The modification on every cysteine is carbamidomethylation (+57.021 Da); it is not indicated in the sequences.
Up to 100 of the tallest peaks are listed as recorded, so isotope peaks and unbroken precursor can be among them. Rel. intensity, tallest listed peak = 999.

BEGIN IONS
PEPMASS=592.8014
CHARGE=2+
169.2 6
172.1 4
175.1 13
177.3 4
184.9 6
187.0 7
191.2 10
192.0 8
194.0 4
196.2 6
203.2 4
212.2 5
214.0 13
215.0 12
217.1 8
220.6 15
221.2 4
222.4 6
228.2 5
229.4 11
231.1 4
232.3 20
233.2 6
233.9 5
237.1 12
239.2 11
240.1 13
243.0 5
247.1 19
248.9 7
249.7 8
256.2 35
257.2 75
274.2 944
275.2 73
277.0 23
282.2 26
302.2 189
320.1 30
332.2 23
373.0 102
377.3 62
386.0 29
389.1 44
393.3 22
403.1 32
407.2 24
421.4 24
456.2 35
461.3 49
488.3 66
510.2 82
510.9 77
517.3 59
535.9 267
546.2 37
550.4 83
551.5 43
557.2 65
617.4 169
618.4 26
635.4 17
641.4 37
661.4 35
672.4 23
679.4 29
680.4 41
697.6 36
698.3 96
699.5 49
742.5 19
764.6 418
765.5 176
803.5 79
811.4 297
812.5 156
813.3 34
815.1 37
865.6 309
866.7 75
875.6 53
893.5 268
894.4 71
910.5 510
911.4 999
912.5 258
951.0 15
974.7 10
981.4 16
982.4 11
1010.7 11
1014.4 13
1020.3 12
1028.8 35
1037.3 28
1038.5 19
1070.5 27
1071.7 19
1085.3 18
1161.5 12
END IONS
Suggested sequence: [Formyl]-KYTFEVDVR
ID confidence: highly likely, 85%
Mods: formylation on the N-terminus; Chemical formula: C54H81N13O17; Calculated mass: 1183.5873 Da; Precursor mass error: +0.8 ppm; Share of listed intensity explained: 57%; Backbone bonds with an ion: 5 of 8; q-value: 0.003
Explained peaks: y2-H2O 256.2; y2-NH3 257.2; y2 274.2; b2-H2O 302.2; b2 320.1; a3 393.3; b3 421.4; y4 488.3; b4-H2O 550.4; y5 617.4; y5 13C 618.4; b5-H2O 679.4; b5-NH3 680.4; y6 764.6; y6 13C 765.5; y7 865.6; y7 13C 866.7; b7-H2O 893.5; b7 911.4; b7 13C 912.5

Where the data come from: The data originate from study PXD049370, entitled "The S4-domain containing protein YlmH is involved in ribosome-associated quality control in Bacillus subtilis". Origin (species): Bacillus subtilis subsp. subtilis str. 168. The sample: strain: 168; material: cells; medium: LB; extract: anti-FLAG affinity pull-down, in-gel tryptic digest. Proteins were subjected to digestion with trypsin. Data were collected on Q Exactive Plus. Fragments were measured at unit resolution, so match them within 0.5 m/z.